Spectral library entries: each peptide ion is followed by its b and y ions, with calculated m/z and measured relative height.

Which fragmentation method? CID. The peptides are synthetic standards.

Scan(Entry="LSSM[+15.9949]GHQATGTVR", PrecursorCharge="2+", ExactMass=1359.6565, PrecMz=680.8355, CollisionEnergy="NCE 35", mass=[201.123, 274.187, 288.155, 375.235, 379.169, 414.687, 432.257, 435.191, 435.233, 465.211, 492.212, 533.304, 537.261, 544.245, 580.777, 593.780, 604.341, 624.294, 629.271, 732.400, 757.330, 828.367, 869.459, 926.480, 929.415, 1073.516, 1087.484, 1160.548, 1186.552, 1247.580], y=[1, 11, 3, 6, 1, 8, 29, 14, 14, 1, 1, 40, 29, 1, 100, 5, 82, 34, 62, 59, 31, 24, 52, 37, 17, 2, 12, 1, 9, 2], ion=["b2", "y2", "b3", "y3", "b7++", "b8++", "y4", "b4", "y8++", "b9++", "b5", "y5", "y10++", "b11++", "y11++", "b12++", "y6", "y12++", "b6", "y7", "b7", "b8", "y8", "y9", "b9", "y10", "b11", "y11", "b12", "y12"])

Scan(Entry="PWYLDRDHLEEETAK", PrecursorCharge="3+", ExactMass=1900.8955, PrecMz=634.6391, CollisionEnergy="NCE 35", mass=[218.150, 284.139, 289.145, 319.198, 353.666, 410.208, 416.211, 447.203, 448.240, 473.725, 478.738, 536.251, 542.254, 560.287, 577.283, 598.796, 614.302, 663.317, 671.815, 675.314, 706.325, 727.839, 728.357, 792.360, 809.889, 819.409, 831.415, 842.884, 878.402, 902.929, 946.442, 956.468, 1071.495, 1083.501, 1196.585, 1227.596, 1325.627, 1342.623, 1454.670, 1455.707], y=[1, 11, 1, 2, 1, 1, 1, 5, 3, 3, 3, 3, 11, 3, 7, 10, 19, 6, 8, 7, 8, 7, 21, 9, 100, 6, 2, 6, 8, 33, 2, 4, 1, 1, 1, 1, 1, 1, 1, 1], ion=["y2", "b2", "y5++", "y3", "y6++", "y7++", "b6++", "b3", "y4", "b7++", "y8++", "y9++", "b8++", "b4", "y5", "b9++", "y10++", "b10++", "y11++", "b5", "y6", "b11++", "y12++", "b12++", "y13++", "y7", "b6", "b13++", "b14++", "y14++", "b7", "y8", "y9", "b8", "b9", "y10", "b10", "y11", "b11", "y12"])

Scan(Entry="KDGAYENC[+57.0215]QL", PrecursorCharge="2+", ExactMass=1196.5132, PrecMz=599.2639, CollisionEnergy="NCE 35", mass=[244.129, 260.160, 268.129, 301.151, 332.650, 372.188, 389.672, 420.191, 469.687, 533.717, 534.234, 535.251, 663.277, 664.294, 778.337, 826.340, 897.377, 938.367, 954.399, 1066.426, 1069.426], y=[8, 7, 1, 1, 1, 14, 3, 11, 12, 100, 100, 40, 13, 41, 22, 17, 2, 30, 4, 9, 1], ion=["b2", "y2", "b5++", "b3", "b6++", "b4", "b7++", "y3", "b8++", "b9++", "y4", "b5", "y5", "b6", "b7", "y6", "y7", "b8", "y8", "b9", "y9"])

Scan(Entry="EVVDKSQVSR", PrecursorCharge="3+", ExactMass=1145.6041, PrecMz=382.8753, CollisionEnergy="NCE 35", mass=[175.119, 181.113, 229.118, 245.143, 262.151, 286.158, 288.659, 328.187, 329.674, 352.706, 361.219, 393.703, 410.220, 443.214, 443.237, 459.754, 486.753, 489.278, 509.288, 576.310, 658.341], y=[1, 3, 2, 4, 11, 1, 5, 1, 1, 17, 28, 1, 100, 1, 1, 51, 1, 3, 1, 1, 1], ion=["y1", "y3++", "b2", "y4++", "y2", "b5++", "y5++", "b3", "b6++", "y6++", "y3", "b7++", "y7++", "b4", "b8++", "y8++", "b9++", "y4", "y9++", "y5", "b6"])

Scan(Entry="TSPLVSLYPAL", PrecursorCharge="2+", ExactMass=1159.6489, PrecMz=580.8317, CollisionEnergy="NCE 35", mass=[189.087, 203.139, 286.140, 300.192, 399.224, 463.255, 498.292, 585.324, 663.371, 698.408, 762.440, 861.472, 958.524, 972.576, 1029.562], y=[1, 1, 1, 22, 6, 45, 71, 1, 100, 40, 9, 16, 1, 1, 3], ion=["b2", "y2", "b3", "y3", "b4", "y4", "b5", "b6", "y6", "b7", "y7", "b8", "b9", "y9", "b10"])

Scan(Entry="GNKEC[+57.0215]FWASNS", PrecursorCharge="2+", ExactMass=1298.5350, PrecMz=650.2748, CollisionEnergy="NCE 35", mass=[220.093, 295.124, 300.167, 307.125, 378.162, 429.209, 497.216, 540.732, 564.241, 589.240, 597.753, 621.764, 711.310, 736.308, 871.340, 922.388, 993.425, 1000.383, 1080.457, 1128.478], y=[9, 1, 4, 20, 41, 11, 2, 3, 54, 57, 38, 1, 26, 62, 12, 100, 67, 14, 27, 6], ion=["y2", "b5++", "b3", "y3", "y4", "b4", "b8++", "b9++", "y5", "b5", "b10++", "y10++", "y6", "b6", "y7", "b7", "b8", "y8", "b9", "y9"])

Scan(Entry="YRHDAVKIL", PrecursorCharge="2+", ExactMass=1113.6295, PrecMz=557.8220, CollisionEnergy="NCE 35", mass=[236.678, 245.186, 272.197, 320.172, 322.151, 371.685, 373.281, 398.240, 435.733, 457.231, 472.349, 492.275, 543.386, 572.258, 643.295, 658.413, 742.363, 795.472, 870.458, 951.573, 983.542], y=[1, 6, 1, 2, 3, 2, 6, 1, 33, 1, 2, 100, 6, 7, 4, 1, 32, 1, 16, 1, 1], ion=["y4++", "y2", "y5++", "b2", "b5++", "b6++", "y3", "y7++", "b7++", "b3", "y4", "b8++", "y5", "b4", "b5", "y6", "b6", "y7", "b7", "y8", "b8"])